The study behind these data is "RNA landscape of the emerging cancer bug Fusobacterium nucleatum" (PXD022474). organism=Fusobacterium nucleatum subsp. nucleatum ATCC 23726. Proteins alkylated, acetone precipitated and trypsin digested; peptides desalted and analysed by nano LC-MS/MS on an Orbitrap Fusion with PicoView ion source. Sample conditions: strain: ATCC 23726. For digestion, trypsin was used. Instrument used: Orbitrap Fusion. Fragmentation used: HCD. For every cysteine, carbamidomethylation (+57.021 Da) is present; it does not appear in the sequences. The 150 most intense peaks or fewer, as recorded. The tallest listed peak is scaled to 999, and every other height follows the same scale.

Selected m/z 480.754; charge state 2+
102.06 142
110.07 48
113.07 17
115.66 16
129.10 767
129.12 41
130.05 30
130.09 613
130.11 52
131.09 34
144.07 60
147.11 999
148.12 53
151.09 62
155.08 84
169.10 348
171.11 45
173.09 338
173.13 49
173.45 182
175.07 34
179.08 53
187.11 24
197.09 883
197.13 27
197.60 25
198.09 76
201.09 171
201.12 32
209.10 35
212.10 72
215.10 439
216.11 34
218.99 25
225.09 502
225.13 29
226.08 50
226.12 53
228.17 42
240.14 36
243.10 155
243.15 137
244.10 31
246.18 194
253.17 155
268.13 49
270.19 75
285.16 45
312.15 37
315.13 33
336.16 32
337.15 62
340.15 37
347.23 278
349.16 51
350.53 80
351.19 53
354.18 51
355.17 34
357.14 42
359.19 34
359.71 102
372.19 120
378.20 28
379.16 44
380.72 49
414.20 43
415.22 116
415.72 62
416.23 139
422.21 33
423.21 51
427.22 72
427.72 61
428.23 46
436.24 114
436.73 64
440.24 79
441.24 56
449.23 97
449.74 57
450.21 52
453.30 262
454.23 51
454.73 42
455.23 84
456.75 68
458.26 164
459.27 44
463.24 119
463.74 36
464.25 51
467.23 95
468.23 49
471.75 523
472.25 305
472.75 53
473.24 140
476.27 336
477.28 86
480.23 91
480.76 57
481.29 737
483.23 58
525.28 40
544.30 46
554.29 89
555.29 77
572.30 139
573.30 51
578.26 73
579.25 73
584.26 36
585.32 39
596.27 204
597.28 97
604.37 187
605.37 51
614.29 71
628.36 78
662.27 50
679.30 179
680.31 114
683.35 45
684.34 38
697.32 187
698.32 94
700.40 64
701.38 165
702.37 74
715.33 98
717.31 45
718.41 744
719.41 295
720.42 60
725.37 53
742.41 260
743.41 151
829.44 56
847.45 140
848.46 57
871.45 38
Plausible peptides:
1. (ac)-AENKETVK, probability 90%
Modifications: acetylation on the N-terminus | Explained intensity: 52% | Bond coverage: 7 of 7 | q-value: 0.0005 | Protein: Elongation factor Ts (tsf, Q8R600) | Stretches of unproven order: none
Annotated peaks: 102.06: Imm-E; 129.10: y1-H2O+; 130.09: y1-NH3+; 131.09: y1-NH3+ 13C; 147.11: y1+; 148.12: y1+ 13C; 173.13: int TV-CO; 201.12: int TV; 215.10: a2+; 216.11: a2+ 13C; 225.09: b2-H2O+; 226.08: int EN-H2O; 243.10: b2+; 243.15: int NK; 244.10: int EN; 246.18: y2+; 347.23: y3+; 349.16: b6-H2O++; 357.14: b3+; 359.19: int KET; 359.71: y6++; 415.22: y7-H2O++; 415.72: y7-H2O++ 13C; 458.26: y4-H2O+; 459.27: y4-H2O+ 13C; 467.23: b4-H2O+; 471.75: precursor-H2O++; 472.25: precursor-H2O++ 13C; 473.24: int NKET; 476.27: y4+; 477.28: y4+ 13C; 480.76: precursor++; 596.27: b5-H2O+; 597.28: b5-H2O+ 13C; 604.37: y5+; 605.37: y5+ 13C; 697.32: b6-H2O+; 698.32: b6-H2O+ 13C; 700.40: y6-H2O+; 701.38: y6-NH3+; 715.33: b6+; 718.41: y6+; 719.41: y6+ 13C; 720.42: y6+ 13C2; 829.44: y7-H2O+; 847.45: y7+; 848.46: y7+ 13C